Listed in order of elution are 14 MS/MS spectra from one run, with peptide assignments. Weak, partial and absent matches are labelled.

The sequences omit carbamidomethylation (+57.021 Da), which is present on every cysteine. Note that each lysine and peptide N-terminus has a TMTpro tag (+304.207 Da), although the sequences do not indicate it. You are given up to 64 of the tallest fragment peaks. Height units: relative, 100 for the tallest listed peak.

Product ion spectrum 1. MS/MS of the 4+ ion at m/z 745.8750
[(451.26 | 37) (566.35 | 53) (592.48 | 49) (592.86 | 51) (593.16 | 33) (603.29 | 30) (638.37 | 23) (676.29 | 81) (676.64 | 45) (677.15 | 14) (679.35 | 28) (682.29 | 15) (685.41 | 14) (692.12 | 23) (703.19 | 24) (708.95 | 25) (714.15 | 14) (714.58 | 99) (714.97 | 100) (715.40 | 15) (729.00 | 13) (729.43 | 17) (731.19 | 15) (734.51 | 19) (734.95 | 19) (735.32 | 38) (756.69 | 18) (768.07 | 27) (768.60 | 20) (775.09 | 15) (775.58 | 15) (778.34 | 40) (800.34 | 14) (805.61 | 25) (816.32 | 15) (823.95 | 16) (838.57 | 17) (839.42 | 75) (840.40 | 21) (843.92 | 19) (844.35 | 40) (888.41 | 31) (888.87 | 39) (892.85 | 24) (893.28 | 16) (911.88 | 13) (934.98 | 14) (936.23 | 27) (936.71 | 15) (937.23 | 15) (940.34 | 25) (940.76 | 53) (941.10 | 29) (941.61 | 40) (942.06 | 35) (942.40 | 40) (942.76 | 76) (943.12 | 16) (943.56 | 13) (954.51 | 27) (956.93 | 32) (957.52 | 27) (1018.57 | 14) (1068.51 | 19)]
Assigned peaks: 451.26 = y1 +K, 566.35 = y2 +D, 679.35 = y3 +L, 839.42 = y4 +C, 954.51 = y5 +N[Deamidated], 1068.51 = y6 +N, 603.29 = y7^2 +H, 735.32 = y12^3, 778.34 = b4, 823.95 = b8^2, 888.87 = b9^2 +E, 956.93 = b10^2 +H, 676.64 = b11^3 +N, 714.97 = b12^3 +N[Deamidated], 844.35 = b15^3 +CLD, 840.40 = y4 iso1
Suggested sequence: TWADECKFEHNN[Deamidated]CLDK (0.85); TWADECKFEHN[Deamidated]NCLDK (0.15)
These differ only in where the modification sits.
Chemical formula: C111[13C]21H201N27[15N]6O40S2
Neutral mass: 2979.471 Da

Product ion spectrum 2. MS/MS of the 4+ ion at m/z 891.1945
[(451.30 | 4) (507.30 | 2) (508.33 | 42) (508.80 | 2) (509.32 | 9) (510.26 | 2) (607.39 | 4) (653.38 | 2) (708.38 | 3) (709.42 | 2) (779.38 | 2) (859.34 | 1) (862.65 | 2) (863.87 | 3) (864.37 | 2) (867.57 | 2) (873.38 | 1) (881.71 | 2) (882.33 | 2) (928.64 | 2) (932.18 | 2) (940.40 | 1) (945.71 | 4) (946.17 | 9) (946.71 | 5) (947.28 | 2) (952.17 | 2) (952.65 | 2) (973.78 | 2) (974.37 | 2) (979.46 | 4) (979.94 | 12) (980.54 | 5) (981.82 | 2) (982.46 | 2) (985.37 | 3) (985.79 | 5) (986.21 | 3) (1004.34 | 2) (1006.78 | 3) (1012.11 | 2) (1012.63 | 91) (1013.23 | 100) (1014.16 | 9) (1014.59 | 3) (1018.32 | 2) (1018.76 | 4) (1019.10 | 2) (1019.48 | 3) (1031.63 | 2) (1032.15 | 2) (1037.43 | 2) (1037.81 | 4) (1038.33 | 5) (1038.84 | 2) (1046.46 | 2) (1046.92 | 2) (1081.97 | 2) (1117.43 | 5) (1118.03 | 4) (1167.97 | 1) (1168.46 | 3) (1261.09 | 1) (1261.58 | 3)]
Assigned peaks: 451.30 = y1 +K, 508.33 = y2 +G, 607.39 = y3 +V, 708.38 = y4 +T, 946.17 = b10^2, 1081.97 = b13^2 +AEA, 1117.43 = b14^2 +A, 709.42 = y4 iso1
Suggested sequence: TWQDCDYKDAAEAATGECTATVGK at M+1 (0.99)
Chemical formula: C133[13C]21H241N33[15N]6O52S2
Protein: Cystatin kininogen-type domain-containing protein (KNG1, G7MK69)
Neutral mass: 3560.749 Da (M+1 peak)

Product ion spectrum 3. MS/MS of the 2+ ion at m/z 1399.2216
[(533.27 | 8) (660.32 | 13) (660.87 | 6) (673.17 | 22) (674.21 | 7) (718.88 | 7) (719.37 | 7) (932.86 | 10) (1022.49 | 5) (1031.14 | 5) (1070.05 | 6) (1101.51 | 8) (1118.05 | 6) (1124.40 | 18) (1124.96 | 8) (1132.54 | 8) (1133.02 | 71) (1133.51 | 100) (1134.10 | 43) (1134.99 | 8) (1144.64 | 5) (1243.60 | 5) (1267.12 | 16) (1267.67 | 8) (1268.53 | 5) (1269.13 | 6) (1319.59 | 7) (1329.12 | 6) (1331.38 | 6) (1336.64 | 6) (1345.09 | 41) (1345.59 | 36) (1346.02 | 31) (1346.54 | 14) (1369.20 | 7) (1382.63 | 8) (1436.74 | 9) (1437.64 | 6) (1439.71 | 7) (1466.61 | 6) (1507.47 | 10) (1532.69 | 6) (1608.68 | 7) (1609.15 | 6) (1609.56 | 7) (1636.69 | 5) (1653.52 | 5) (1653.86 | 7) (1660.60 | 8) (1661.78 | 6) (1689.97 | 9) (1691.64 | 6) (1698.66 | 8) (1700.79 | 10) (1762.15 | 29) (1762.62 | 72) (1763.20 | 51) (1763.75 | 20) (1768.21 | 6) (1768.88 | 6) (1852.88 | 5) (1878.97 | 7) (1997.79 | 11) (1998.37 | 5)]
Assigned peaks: 660.32 = y5, 1243.60 = y10, 1653.86 = y14, 1031.14 = y18^2, 1133.51 = y20^2 +GF, 533.27 = b2 +LD, 1144.64 = b8, 1636.69 = y14-NH3, 719.37 = b4-H2O, 1878.97 = b15-NH3
Suggested sequence: LDGFPPGRPSPENLNQ[Deamidated]ICLPDR (0.30); something unlisted (0.70)
Neutral mass: 2796.429 Da

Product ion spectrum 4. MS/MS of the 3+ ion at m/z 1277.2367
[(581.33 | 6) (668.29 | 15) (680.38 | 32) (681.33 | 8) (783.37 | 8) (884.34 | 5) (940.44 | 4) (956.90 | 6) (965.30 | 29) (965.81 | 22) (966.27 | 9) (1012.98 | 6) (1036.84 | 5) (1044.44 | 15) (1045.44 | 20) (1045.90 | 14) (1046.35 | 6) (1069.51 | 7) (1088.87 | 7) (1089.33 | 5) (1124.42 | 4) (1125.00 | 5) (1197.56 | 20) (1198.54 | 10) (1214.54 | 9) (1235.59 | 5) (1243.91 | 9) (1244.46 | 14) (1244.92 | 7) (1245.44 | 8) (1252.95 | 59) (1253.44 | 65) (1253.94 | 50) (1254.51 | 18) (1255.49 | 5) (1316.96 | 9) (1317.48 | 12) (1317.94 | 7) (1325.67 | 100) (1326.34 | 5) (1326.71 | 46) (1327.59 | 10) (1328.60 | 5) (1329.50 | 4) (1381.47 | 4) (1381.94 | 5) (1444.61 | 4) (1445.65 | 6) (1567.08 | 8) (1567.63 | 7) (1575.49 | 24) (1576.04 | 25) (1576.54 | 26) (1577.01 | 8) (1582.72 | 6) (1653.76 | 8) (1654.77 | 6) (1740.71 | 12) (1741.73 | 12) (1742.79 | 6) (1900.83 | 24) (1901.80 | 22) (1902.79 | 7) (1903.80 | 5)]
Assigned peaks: 668.29 = y3 +GCK, 783.37 = y4 +N[Deamidated], 884.34 = y5 +T, 1044.44 = y6 +C, 1214.54 = y8 +GL, 1444.61 = y10 +DD, 965.30 = y14^2, 1045.44 = y15^2 +C, 1088.87 = y16^2 +S, 1124.42 = y17^2 +A, 1253.44 = y19^2 +PC, 1317.48 = y21^2 +GA, 1381.47 = y22^2 +Q, 1445.65 = y23^2 +E, 1576.04 = y25^2 +PY, 581.33 = b2 +LY, 680.38 = b3 +V, 940.44 = b5 +PY, 1069.51 = b6 +E, 1197.56 = b7 +Q, 1325.67 = b9 +GA, 1582.72 = b11 +PC, 1653.76 = b12 +A, 1740.71 = b13 +S, 1900.83 = b14 +C, 1243.91 = y19-H2O^2, 681.33 = b3 iso1, 1198.54 = b7 iso1, 1654.77 = b12 iso1, 1741.73 = b13 iso1, 1901.80 = b14 iso1
Suggested sequence: LYVPYEQGAPCASCPNNCDDGLCTN[Deamidated]GCK (0.99)
Chemical formula: C146[13C]14H247N39[15N]4O55S5
Neutral mass: 3828.688 Da

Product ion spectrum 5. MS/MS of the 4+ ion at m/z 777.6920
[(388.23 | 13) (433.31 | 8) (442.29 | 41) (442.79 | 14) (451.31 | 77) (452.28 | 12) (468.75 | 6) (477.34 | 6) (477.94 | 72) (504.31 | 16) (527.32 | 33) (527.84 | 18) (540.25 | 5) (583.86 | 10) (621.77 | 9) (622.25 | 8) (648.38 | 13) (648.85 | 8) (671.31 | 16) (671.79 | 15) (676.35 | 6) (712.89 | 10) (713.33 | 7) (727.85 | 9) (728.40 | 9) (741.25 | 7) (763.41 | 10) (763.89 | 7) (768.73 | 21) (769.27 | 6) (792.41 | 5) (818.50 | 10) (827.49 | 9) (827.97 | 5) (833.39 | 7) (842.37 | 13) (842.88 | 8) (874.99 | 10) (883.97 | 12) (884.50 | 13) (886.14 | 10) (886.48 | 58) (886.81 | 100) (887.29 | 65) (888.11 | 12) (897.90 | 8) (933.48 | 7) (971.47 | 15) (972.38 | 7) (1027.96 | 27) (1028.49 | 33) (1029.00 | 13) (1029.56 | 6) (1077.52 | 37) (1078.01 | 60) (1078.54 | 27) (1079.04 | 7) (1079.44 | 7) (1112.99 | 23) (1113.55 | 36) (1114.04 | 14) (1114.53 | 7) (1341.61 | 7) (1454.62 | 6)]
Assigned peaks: 451.31 = y1 +K, 442.29 = y2^2 +K, 477.94 = y3^2 +A, 527.32 = y4^2 +V, 712.89 = y7^2 +EEL, 763.41 = y8^2 +T, 827.49 = y9^2 +Q, 884.50 = y10^2 +L, 933.48 = y11^2 +V, 648.38 = b4, 1341.61 = b10, 1454.62 = b11 +L, 727.85 = b11^2, 842.37 = b13^2 +QT, 971.47 = b15^2 +EE, 1028.49 = b16^2 +L, 1078.01 = b17^2 +V, 1113.55 = b18^2 +A, 433.31 = y1-H2O, 833.39 = b13-H2O^2, 897.90 = b14-H2O^2, 583.86 = y5^2 or y10-H2O^3, 671.31 = b10^2 or y12-H2O^3, 452.28 = y1 iso1
Suggested sequence: TQGGSQTN[Deamidated]YVLQTEELVAKK (0.40); TQ[Deamidated]GGSQTNYVLQTEELVAKK (0.40); TQGGSQ[Deamidated]TNYVLQTEELVAKK (0.15)
These differ only in where the modification sits.
Neutral mass: 3106.739 Da

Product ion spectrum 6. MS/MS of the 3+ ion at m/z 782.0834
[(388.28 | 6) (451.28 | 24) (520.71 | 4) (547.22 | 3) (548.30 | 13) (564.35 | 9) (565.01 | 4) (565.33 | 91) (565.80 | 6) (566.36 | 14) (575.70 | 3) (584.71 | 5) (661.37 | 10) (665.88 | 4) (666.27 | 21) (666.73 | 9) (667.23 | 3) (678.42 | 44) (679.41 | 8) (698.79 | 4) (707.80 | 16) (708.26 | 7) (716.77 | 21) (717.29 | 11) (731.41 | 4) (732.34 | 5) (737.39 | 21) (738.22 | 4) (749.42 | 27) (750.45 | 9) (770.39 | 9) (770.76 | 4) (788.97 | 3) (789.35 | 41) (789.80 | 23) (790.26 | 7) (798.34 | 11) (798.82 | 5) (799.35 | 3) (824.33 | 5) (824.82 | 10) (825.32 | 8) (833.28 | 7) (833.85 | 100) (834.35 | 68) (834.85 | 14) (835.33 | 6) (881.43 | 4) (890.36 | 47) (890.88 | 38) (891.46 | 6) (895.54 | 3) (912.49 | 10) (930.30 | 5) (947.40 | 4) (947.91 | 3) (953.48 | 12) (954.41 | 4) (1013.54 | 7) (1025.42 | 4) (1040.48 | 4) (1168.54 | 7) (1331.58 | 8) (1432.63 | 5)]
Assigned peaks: 451.28 = y1 +K, 565.33 = y2 +N, 678.42 = y3 +L, 749.42 = y4 +A, 912.49 = y5 +Y, 1013.54 = y6 +T, 737.39 = b4, 824.33 = b5 +S, 953.48 = b6 +E, 1040.48 = b7 +S, 520.71 = b7^2, 1168.54 = b8 +Q, 584.71 = b8^2, 1331.58 = b9 +Y, 666.27 = b9^2, 1432.63 = b10 +T, 716.77 = b10^2, 798.34 = b11^2 +Y, 833.85 = b12^2 +A, 890.36 = b13^2 +L, 947.40 = b14^2 +N, 548.30 = y2-NH3, 661.37 = y3-NH3, 731.41 = y4-H2O, 895.54 = y5-NH3, 707.80 = b10-H2O^2, 789.35 = b11-H2O^2, 824.82 = b12-H2O^2, 881.43 = b13-H2O^2, 679.41 = y3 iso1, 738.22 = b4 iso1, 750.45 = y4 iso1, 954.41 = b6 iso1
Suggested sequence: N[Deamidated]GFISESQYTYALNK (0.90)
Chemical formula: C94[13C]14H164N20[15N]4O33
Neutral mass: 2343.228 Da

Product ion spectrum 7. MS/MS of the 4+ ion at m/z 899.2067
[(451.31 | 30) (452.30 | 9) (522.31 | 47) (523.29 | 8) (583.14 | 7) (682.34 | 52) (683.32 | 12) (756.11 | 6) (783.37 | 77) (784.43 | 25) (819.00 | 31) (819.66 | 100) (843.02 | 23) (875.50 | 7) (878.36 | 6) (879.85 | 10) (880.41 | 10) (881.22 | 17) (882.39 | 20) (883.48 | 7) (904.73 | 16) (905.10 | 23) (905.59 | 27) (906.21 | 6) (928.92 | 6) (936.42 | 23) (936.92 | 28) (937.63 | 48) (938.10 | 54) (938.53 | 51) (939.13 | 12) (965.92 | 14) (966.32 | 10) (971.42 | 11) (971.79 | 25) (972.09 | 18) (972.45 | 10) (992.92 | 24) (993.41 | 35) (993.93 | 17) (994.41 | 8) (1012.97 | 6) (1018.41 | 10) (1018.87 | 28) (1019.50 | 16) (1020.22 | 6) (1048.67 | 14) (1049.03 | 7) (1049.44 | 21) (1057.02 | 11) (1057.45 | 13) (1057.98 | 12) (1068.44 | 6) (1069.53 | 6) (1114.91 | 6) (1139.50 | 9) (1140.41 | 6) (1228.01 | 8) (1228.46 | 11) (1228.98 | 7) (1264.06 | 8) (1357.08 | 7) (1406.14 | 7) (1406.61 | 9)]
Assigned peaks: 451.31 = y1 +K, 522.31 = y2 +A, 682.34 = y3 +C, 783.37 = y4 +T, 882.39 = y5 +V, 1068.44 = y7 +DA, 1139.50 = y8 +A, 880.41 = b14^2, 936.92 = b15^2 +L, 993.41 = b16^2 +L, 1057.02 = b17^2 +Q, 1228.46 = b20^2 +DNI, 1264.06 = b21^2 +A, 1357.08 = b23^2 +DA, 1406.61 = b24^2 +V, 452.30 = y1 iso1, 523.29 = y2 iso1, 683.32 = y3 iso1, 784.43 = y4 iso1, 883.48 = y5 iso1, 1140.41 = y8 iso1
Suggested sequence: TPGAVNACHISCN[Deamidated]ALLQDNIADAVTCAK (0.45); TPGAVN[Deamidated]ACHISCNALLQDNIADAVTCAK (0.35); something unlisted (0.20)
These differ only in where the modification sits.
Neutral mass: 3592.798 Da

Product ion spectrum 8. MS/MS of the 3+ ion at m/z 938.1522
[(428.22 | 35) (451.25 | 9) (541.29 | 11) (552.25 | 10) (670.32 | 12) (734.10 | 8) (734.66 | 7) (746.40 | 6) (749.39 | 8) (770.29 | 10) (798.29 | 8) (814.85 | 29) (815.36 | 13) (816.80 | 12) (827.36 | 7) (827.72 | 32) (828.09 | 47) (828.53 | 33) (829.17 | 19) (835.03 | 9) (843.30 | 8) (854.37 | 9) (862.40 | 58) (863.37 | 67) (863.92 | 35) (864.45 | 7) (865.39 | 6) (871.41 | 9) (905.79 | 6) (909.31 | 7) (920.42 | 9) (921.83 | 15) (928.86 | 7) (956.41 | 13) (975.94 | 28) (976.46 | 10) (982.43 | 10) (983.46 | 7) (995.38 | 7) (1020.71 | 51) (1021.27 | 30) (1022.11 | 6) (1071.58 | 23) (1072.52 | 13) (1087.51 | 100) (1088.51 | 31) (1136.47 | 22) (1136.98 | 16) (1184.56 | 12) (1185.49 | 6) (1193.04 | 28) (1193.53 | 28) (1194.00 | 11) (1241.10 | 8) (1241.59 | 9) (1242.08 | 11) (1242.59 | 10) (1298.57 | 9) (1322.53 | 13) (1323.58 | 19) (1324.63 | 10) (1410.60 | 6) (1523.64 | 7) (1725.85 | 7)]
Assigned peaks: 428.22 = y4, 541.29 = y5 +I, 670.32 = y6 +E, 798.29 = y7 +Q, 956.41 = y9 +GT, 1071.58 = y10 +N[Deamidated], 1725.85 = y16, 863.37 = y16^2, 975.94 = y18^2 +PQ, 862.40 = b5, 1087.51 = b7 +PQ, 1241.59 = b9 +PG, 871.41 = b13^2, 928.86 = b14^2 +N[Deamidated], 1136.47 = b18^2, 1193.53 = b19^2 +I, 854.37 = y16-H2O^2, 814.85 = y15^2 or b12^2, 920.42 = b14-H2O^2 or b14-NH3^2, 1184.56 = y11 or b8, 1072.52 = y10 iso1, 1088.51 = b7 iso1
Suggested sequence: VQGCLPQPGCNLLN[Deamidated]GTQEIGPVR (0.98)
Chemical formula: C113[13C]7H199N33[15N]2O38S2
Neutral mass: 2811.435 Da

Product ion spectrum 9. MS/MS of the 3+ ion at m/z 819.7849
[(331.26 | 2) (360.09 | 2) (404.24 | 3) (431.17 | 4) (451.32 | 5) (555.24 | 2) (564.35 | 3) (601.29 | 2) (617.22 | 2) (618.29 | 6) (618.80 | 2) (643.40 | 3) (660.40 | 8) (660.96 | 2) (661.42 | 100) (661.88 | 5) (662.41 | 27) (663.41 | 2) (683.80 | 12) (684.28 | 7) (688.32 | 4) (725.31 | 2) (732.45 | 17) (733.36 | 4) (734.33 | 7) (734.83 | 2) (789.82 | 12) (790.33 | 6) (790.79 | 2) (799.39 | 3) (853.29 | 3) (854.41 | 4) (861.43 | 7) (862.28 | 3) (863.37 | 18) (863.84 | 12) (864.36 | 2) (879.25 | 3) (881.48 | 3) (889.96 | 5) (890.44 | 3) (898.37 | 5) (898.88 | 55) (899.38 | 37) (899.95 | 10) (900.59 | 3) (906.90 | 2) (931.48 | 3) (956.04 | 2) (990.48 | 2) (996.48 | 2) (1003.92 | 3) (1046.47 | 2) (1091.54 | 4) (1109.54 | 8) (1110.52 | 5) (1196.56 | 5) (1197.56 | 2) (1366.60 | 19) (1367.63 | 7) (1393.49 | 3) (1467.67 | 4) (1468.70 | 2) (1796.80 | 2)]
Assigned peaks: 451.32 = y1 +K, 564.35 = y2 +L, 661.42 = y3 +P, 732.45 = y4 +A, 861.43 = y5 +E, 431.17 = y5^2, 990.48 = y6 +E, 404.24 = b1 +V, 881.48 = b6, 996.48 = b7 +D, 1109.54 = b8 +L, 1196.56 = b9 +S, 1366.60 = b11 +GI, 683.80 = b11^2, 1467.67 = b12 +T, 734.33 = b12^2, 863.84 = b14^2 +EE, 1796.80 = b15 +A, 898.88 = b15^2, 1003.92 = b17^2 +PL, 643.40 = y3-H2O, 618.29 = b10-H2O^2, 789.82 = b13-H2O^2, 854.41 = b14-H2O^2, 889.96 = b15-H2O^2, 733.36 = y4 iso1, 862.28 = y5 iso1, 1110.52 = b8 iso1, 1197.56 = b9 iso1, 1367.63 = b11 iso1, 1468.70 = b12 iso1
Suggested sequence: VFSN[Deamidated]GADLSGITEEAPLK (0.90)
Chemical formula: C97[13C]14H179N21[15N]4O36
Neutral mass: 2456.333 Da

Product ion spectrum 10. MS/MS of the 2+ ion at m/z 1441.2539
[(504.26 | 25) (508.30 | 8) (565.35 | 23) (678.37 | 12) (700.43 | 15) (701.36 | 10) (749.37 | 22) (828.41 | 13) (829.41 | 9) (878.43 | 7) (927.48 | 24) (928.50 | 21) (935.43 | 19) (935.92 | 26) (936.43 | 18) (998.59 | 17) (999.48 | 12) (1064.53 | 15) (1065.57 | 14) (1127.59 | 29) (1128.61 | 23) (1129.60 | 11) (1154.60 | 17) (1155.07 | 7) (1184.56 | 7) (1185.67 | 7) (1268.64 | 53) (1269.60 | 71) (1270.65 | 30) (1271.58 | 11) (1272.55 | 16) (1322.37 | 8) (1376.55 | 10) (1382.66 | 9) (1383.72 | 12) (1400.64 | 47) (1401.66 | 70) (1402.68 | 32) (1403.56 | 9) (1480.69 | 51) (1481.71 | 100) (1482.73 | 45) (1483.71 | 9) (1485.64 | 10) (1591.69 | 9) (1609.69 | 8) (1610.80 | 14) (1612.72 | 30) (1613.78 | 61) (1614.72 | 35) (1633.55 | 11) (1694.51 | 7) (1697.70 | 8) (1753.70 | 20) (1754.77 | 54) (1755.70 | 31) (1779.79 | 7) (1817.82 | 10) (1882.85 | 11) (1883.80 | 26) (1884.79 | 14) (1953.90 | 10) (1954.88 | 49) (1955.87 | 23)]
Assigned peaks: 508.30 = y2 +GK, 565.35 = y3 +G, 678.37 = y4 +L, 749.37 = y5 +A, 878.43 = y6 +E, 1064.53 = y7 +W, 1268.64 = y9 +GF, 1383.72 = y10 +D, 1480.69 = y11 +P, 1609.69 = y12 +E, 1753.70 = y14 +GS, 1882.85 = y15 +E, 1953.90 = y16 +A, 504.26 = b2 +AQ, 700.43 = b4 +PV, 828.41 = b5 +Q, 927.48 = b6 +V, 998.59 = b7 +A, 1127.59 = b8 +E, 1184.56 = b9 +G, 1271.58 = b10 +S, 1400.64 = b11 +E, 1612.72 = b13 +PD, 1591.69 = y12-H2O, 1382.66 = b11-H2O, 829.41 = b5 iso1, 999.48 = b7 iso1, 1128.61 = b8 iso1
Suggested sequence: AQPVQVAEGSEPDGFWEALGGK at M+1 (0.65); AQPVQ[Deamidated]VAEGSEPDGFWEALGGK (0.10); something unlisted (0.25)
The extra dalton could be deamidation or an isotope peak.
Neutral mass: 2880.493 Da (M+1 peak)

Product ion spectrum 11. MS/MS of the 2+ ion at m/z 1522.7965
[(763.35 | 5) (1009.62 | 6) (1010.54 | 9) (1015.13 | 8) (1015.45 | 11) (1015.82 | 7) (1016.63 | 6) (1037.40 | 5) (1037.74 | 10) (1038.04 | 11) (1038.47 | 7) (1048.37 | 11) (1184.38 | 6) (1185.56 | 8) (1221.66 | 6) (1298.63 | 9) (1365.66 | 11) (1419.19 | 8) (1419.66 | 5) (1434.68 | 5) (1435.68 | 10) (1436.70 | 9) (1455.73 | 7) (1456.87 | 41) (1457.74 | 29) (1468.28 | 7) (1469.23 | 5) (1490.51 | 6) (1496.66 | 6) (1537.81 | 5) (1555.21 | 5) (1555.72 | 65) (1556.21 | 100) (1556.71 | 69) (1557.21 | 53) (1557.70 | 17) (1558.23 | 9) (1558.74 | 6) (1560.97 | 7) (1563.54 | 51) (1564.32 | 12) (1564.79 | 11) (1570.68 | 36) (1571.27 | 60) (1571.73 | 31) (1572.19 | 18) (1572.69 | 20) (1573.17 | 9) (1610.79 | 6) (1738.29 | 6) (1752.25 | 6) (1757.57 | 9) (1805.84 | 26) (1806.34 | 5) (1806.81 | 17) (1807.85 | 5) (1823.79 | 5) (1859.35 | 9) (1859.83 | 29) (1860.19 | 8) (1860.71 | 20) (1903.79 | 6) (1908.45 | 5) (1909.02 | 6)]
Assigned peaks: nothing assigned
Suggested sequence: unassigned
Neutral mass: 3043.578 Da

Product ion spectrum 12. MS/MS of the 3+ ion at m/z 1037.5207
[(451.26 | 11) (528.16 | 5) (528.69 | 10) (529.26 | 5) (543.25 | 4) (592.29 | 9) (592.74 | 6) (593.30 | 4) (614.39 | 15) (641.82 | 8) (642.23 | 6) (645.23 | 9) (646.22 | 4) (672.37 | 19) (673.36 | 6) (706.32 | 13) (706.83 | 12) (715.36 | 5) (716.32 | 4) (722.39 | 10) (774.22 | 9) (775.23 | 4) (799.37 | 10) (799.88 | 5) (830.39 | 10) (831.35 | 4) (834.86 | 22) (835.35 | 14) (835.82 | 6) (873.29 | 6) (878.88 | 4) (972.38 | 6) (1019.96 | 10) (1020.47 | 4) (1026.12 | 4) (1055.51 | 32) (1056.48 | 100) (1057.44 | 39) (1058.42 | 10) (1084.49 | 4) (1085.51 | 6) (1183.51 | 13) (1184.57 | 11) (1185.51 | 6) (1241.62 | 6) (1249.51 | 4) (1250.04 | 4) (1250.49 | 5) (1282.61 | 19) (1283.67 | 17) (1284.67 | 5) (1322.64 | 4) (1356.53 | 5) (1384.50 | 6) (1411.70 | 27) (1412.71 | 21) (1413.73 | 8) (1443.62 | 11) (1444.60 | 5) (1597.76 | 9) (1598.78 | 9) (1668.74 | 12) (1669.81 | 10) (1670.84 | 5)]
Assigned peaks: 451.26 = y1 +K, 614.39 = y2 +Y, 715.36 = y3 +T, 830.39 = y4 +N[Deamidated], 1056.48 = y6 +PE, 528.69 = y6^2, 1184.57 = y7 +Q, 1241.62 = y8 +G, 672.37 = b3 +GFY, 1084.49 = b7, 1183.51 = b8 +V, 592.29 = b8^2, 1282.61 = b9 +V, 1411.70 = b10 +E, 706.32 = b10^2, 1597.76 = b11 +W, 799.37 = b11^2, 1668.74 = b12 +A, 834.86 = b12^2, 673.36 = b3 iso1, 831.35 = y4 iso1, 1057.44 = y6 iso1, 1185.51 = y7 iso1, 1283.67 = b9 iso1, 1412.71 = b10 iso1, 1598.78 = b11 iso1, 1669.81 = b12 iso1
Suggested sequence: GFYPSDIVVEWASNGQPEN[Deamidated]TYK (0.85); something unlisted (0.15)
Chemical formula: C130[13C]14H210N28[15N]4O44
Neutral mass: 3109.540 Da

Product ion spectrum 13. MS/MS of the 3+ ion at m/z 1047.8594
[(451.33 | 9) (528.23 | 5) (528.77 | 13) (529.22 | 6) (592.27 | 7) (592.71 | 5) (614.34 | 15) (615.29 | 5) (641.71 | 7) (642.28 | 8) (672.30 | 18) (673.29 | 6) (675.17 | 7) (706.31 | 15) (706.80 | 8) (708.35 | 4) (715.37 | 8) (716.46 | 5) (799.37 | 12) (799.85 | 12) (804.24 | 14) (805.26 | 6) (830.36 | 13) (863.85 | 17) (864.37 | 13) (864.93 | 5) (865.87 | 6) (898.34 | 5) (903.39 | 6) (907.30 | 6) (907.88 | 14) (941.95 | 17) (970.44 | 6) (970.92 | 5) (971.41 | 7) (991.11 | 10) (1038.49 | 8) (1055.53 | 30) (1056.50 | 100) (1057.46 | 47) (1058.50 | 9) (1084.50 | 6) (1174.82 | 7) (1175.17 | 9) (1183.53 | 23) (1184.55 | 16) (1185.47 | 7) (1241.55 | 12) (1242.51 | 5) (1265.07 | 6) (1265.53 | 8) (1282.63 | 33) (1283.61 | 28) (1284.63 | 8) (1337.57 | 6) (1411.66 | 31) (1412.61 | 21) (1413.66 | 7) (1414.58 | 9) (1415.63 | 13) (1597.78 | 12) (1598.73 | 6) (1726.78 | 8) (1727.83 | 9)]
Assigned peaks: 451.33 = y1 +K, 614.34 = y2 +Y, 715.37 = y3 +T, 830.36 = y4 +N[Deamidated], 1056.50 = y6 +PE, 528.77 = y6^2, 1184.55 = y7 +Q, 1241.55 = y8 +G, 1415.63 = y10 +SS, 708.35 = y10^2, 865.87 = y12^2 +WE, 672.30 = b3 +GFY, 971.41 = b6 +PSD, 1084.50 = b7 +I, 1183.53 = b8 +V, 1282.63 = b9 +V, 1411.66 = b10 +E, 706.31 = b10^2, 1597.78 = b11 +W, 799.37 = b11^2, 1726.78 = b12 +E, 863.85 = b12^2, 907.88 = b13^2 +S, 1265.07 = b20^2, 1038.49 = y6-H2O, 898.34 = b13-H2O^2, 941.95 = b14-H2O^2, 970.44 = b15-H2O^2, 615.29 = y2 iso1, 673.29 = b3 iso1, 716.46 = y3 iso1, 1057.46 = y6 iso1, 1185.47 = y7 iso1, 1242.51 = y8 iso1, 1283.61 = b9 iso1, 1412.61 = b10 iso1, 1598.73 = b11 iso1, 1727.83 = b12 iso1
Suggested sequence: GFYPSDIVVEWESSGQPEN[Deamidated]TYK (0.95)
Chemical formula: C131[13C]14H211N27[15N]4O46
Neutral mass: 3140.556 Da

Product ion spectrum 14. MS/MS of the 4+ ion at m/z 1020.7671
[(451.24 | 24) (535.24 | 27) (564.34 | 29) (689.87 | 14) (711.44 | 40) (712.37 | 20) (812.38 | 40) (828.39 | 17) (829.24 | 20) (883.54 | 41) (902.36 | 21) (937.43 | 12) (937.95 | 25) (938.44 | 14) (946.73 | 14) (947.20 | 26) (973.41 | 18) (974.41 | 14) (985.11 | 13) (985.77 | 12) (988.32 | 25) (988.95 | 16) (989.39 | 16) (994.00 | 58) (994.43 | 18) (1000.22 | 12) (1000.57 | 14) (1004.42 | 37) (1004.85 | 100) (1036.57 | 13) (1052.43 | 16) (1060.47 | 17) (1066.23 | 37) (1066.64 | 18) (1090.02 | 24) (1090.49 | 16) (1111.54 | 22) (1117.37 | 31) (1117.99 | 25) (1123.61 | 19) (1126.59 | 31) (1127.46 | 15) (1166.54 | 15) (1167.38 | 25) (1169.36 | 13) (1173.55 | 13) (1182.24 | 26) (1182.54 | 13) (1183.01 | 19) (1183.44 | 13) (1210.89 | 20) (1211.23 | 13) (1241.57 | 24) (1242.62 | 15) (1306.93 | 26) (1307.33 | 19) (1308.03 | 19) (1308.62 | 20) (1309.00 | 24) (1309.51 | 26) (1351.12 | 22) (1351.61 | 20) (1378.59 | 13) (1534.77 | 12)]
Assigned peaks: 451.24 = y1 +K, 564.34 = y2 +L, 711.44 = y3 +F, 812.38 = y4 +T, 883.54 = y5 +A, 1126.59 = y7 +NE, 1241.57 = y8 +D, 1378.59 = y9 +H, 689.87 = y9^2, 1052.43 = y15^2, 1351.12 = y20^2, 535.24 = b2 +DD, 988.95 = b15^2, 1351.61 = b21^2, 985.77 = b23^3 +HD, 1534.77 = b24^2 +N, 712.37 = y3 iso1, 1127.46 = y7 iso1
Suggested sequence: DDNPN[Deamidated]LPPLVRPEVDVM[Oxidation]CTAFHDNEATFLK (0.40); DDN[Deamidated]PNLPPLVRPEVDVM[Oxidation]CTAFHDNEATFLK (0.30); something unlisted (0.30)
These differ only in where the modification sits.
Neutral mass: 4079.039 Da

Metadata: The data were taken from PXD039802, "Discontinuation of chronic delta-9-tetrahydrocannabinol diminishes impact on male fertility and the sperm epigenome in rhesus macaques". The sample was prepared from Macaca mulatta. Experimental condition: run type: fraction series; material: seminal fluid; mixed conditions: pre-THC, moderate THC, heavy THC and post-discontinuation samples plus pooled reference. Enzymatic digestion was performed using trypsin. The mass spectrometer used for acquisition was Orbitrap Fusion. Fragment m/z values are accurate only to about 0.5.